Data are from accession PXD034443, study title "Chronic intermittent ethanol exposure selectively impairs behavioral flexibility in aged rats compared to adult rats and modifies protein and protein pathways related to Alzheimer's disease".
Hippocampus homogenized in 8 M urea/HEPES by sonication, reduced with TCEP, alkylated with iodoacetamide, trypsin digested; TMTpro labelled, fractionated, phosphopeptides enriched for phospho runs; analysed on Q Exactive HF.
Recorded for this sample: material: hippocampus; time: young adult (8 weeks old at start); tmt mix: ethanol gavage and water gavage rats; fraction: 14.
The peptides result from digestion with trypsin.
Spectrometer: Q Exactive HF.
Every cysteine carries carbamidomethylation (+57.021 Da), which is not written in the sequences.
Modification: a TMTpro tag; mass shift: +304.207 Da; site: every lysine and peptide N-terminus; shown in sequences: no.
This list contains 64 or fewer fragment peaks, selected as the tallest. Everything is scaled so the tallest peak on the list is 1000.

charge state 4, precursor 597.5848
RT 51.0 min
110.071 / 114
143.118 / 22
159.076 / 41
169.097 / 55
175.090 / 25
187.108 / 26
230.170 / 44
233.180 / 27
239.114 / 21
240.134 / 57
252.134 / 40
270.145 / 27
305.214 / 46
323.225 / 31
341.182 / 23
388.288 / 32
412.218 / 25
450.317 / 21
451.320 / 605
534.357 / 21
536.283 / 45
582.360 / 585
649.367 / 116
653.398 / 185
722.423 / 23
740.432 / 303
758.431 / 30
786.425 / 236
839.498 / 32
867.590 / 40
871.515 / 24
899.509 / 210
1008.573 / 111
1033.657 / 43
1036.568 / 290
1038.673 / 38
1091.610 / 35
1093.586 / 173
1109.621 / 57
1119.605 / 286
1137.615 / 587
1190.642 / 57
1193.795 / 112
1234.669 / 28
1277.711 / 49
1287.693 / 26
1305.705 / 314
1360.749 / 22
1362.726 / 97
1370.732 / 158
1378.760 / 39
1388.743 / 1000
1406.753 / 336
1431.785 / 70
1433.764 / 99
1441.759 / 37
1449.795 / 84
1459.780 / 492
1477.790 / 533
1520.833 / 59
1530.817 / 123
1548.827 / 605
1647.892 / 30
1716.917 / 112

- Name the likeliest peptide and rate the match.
  1. CAIHLHTPATAAVSAMK (confident, 99%)

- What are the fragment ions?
    451.320 y1
  582.360 y2
  653.398 y3
  740.432 y4
  839.498 y5
  536.283 b2
  649.367 b3
  786.425 b4
  899.509 b5
  1036.568 b6
  1137.615 b7
  1234.669 b8
  1305.705 b9
  1406.753 b10
  1477.790 b11
  1548.827 b12
  1647.892 b13
  722.423 y4-H2O
  1119.605 b7-H2O
  1287.693 b9-H2O
  1388.743 b10-H2O
  1459.780 b11-H2O
  1530.817 b12-H2O
  1716.917 b14-H2O
  758.431 a4
  871.515 a5
  1008.573 a6
  1109.621 a7
  1277.711 a9
  1378.760 a10
  1449.795 a11
  1520.833 a12
  159.076 int(SA)
  169.097 int(PA)
  187.108 int(VS)
  239.114 int(HT)
  252.134 int(TPA-H2O)
  270.145 int(TPA)
  341.182 int(PATA)
  412.218 int(PATAA)
  110.071 immonium H
  305.214 cleaved tag

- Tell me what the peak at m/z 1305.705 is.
  The peak at m/z 1305.705 is assigned to b9, which represents the first 9 residues (CAIHLHTPA), charge 1+.

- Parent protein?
  Beta-adducin (Add2, Q05764), residues 224 to 240.

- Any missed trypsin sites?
  No.

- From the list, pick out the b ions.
  b2, b3, b4, b5, b6, b7, b8, b9, b10, b11, b12 and b13.